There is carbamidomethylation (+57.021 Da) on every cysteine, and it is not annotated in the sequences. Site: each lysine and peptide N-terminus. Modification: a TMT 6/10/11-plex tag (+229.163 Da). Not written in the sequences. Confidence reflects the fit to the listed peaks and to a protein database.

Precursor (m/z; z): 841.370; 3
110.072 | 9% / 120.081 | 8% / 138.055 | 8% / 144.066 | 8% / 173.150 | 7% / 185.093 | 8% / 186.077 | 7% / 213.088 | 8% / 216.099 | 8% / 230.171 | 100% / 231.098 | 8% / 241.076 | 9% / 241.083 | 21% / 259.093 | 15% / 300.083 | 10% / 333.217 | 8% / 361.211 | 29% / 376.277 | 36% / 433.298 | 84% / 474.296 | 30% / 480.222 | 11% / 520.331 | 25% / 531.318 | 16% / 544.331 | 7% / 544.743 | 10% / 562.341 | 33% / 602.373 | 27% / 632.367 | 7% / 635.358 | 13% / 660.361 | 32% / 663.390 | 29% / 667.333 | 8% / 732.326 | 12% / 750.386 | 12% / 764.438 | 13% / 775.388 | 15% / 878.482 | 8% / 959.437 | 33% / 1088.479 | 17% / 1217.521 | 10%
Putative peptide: MLGEDS[+79.9663]DEEEEANTTEGK
Confidence: high, 99%
Lower-ranked matches: nothing close
Modified residues: phosphorylation on S6 | Chemical formula: C93[13C]8H163N22[15N]2O46PS | Theoretical neutral mass: 2521.0821 Da
Identified fragments: 213.088 = int. TE-18, 216.099 = int. NT, 230.171 = whole tag, 231.098 = int. TE, 241.083 = int. EE-18, 259.093 = int. EE, 333.217 = a_1, 361.211 = b_1, 376.277 = y_1, 433.298 = y_2, 474.296 = b_2, 531.318 = b_3, 544.331 = y_3-18, 562.341 = y_3, 632.367 = a_4, 660.361 = b_4, 663.390 = y_4, 764.438 = y_5, 775.388 = b_5, 878.482 = y_6, 959.437 = b_7-98, 1088.479 = b_8-98, 1217.521 = b_9-98

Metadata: The sample material stems from Mus musculus.